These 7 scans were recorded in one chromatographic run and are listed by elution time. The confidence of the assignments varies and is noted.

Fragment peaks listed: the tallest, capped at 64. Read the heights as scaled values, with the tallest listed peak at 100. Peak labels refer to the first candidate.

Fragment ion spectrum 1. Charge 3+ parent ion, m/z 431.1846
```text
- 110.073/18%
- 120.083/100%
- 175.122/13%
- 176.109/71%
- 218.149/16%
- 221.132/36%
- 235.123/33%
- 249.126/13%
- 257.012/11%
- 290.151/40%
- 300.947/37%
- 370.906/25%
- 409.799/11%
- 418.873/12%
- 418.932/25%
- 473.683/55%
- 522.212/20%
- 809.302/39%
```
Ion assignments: imm. H (110.07); imm. F (120.08); y1 (175.12); a2 (221.13); internal PH (235.12); b2 (249.13); y2 (290.15); y8++ (473.68); y9++ (522.21); y7 (809.30)
Interpretation: FTPHSSDDDDR [fairly confident]

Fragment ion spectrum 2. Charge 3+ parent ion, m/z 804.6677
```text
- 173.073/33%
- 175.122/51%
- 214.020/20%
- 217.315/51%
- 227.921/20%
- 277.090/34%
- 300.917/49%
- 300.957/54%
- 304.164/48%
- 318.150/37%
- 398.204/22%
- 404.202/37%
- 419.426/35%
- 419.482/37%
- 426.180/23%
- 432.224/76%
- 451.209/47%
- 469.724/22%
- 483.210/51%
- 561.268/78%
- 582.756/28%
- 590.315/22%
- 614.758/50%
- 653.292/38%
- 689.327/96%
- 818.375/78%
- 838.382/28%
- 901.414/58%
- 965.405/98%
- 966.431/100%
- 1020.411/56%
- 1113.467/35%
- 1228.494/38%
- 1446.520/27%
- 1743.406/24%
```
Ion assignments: no ion series assigned
Interpretation: unidentified

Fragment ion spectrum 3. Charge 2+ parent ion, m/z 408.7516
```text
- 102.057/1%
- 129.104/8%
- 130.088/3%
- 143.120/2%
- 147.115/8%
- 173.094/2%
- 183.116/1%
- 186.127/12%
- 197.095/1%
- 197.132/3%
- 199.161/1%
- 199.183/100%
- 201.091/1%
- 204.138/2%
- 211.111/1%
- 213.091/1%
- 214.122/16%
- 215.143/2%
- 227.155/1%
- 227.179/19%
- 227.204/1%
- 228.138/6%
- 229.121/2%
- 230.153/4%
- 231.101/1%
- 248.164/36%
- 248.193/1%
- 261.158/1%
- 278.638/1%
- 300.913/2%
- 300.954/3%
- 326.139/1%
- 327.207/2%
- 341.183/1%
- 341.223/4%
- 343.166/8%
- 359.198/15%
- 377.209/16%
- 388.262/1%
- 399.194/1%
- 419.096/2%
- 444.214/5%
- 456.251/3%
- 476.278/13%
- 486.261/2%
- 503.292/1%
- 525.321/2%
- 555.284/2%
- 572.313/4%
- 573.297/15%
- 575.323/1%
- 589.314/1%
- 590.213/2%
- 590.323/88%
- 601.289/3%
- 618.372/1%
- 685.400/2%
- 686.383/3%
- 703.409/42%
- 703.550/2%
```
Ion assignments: imm. E (102.06); y1-H2O (129.10); y1-NH3 (130.09); y1 (147.12); internal NV-CO (186.13); a2 (199.18); internal VE-H2O (211.11); internal ET-H2O (213.09); internal NV (214.12); b2 (227.18); internal LN (228.14); internal VE (229.12); y2-H2O (230.15); internal ET (231.10); y2 (248.16); internal LNV (327.21); b3 (341.22); internal NVE (343.17); y3-H2O (359.20); y3 (377.21); internal NVET (444.21); internal LNVE (456.25); y4 (476.28); y5-H2O (572.31); y5-NH3 (573.30); y5 (590.32); y6-H2O (685.40); y6-NH3 (686.38); y6 (703.41)
Interpretation: LLNVETK [fairly confident]

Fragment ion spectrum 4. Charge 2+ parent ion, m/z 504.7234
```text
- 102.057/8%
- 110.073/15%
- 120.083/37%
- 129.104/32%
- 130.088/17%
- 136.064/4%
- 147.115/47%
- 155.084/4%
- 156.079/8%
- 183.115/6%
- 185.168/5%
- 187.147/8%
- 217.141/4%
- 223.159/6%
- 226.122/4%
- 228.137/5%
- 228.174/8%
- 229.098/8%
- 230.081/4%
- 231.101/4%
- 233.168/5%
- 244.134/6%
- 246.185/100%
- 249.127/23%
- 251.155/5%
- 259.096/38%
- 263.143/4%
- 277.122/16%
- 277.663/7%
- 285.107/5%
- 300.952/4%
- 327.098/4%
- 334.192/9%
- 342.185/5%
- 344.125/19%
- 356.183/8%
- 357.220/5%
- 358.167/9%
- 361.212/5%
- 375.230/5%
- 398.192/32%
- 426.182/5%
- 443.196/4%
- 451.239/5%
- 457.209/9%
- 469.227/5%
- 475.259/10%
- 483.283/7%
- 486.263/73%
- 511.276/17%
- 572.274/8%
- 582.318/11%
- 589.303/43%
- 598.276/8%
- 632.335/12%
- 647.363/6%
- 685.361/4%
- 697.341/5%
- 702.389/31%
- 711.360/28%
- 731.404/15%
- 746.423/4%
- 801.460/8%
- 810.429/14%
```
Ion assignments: no ion series assigned
Interpretation: unidentified

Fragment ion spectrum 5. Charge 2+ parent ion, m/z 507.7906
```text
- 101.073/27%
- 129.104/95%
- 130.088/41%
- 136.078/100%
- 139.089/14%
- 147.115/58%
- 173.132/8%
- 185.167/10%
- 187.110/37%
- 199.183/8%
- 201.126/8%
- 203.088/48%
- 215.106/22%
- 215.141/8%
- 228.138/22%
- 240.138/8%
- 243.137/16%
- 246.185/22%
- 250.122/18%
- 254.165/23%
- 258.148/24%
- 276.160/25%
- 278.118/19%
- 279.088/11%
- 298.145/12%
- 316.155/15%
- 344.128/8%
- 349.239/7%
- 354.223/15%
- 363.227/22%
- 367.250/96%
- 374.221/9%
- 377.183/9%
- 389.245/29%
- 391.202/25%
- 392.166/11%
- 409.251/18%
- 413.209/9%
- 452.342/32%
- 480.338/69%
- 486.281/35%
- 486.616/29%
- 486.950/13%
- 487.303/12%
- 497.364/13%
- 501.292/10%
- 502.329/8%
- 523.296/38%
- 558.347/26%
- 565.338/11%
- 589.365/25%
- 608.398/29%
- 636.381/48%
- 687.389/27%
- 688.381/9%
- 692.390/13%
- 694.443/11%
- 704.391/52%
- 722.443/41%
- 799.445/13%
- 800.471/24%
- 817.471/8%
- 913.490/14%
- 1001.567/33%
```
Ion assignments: imm. Q (101.07); a2 (187.11); b2 (215.11); y3 (374.22); y4 (487.30); y5 (558.35); y6 (687.39); y7 (800.47)
Interpretation: DVLEALAQR [fairly confident]
Likely also present: RPLIQNYLNYVK (3+, m/z 507.63): y1 (147.12); y2 (246.19); b2 (254.17); b3 (367.25); y3 (409.25); b4 (480.34); y4 (523.30); b5 (608.40); y5 (636.38); b6 (722.44); y6 (799.45); y7 (913.49)

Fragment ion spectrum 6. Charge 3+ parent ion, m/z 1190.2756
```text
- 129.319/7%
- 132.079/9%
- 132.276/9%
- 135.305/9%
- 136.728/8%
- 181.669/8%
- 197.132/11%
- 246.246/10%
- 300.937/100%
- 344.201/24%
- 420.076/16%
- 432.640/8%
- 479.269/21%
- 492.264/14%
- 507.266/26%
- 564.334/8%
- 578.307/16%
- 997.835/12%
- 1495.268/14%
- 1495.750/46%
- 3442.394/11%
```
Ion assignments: no ion series assigned
Interpretation: unidentified

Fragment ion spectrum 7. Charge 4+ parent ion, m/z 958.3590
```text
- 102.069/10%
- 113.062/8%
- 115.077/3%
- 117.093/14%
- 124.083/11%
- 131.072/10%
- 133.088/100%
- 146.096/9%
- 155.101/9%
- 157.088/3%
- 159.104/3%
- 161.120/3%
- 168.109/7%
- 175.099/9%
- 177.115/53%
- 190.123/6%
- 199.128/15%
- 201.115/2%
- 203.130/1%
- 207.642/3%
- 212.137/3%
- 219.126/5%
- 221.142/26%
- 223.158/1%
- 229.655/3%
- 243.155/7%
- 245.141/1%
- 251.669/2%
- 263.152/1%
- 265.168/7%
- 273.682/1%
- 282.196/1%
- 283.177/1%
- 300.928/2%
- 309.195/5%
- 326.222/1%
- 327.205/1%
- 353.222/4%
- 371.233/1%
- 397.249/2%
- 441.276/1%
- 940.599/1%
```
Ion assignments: no ion series assigned
Interpretation: unknown

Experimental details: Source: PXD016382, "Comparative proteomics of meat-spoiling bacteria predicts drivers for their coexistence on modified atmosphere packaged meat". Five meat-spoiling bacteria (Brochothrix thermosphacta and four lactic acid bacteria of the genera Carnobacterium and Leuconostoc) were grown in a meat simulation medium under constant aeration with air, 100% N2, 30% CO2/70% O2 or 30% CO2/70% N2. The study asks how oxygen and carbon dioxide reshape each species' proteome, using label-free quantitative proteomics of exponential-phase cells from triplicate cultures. Experimental condition: material: bacterial cells; medium: meat simulation medium; time: exponential growth phase. Proteins were digested with trypsin. The fragmentation method was HCD, and the measurements were made on Q Exactive HF-X.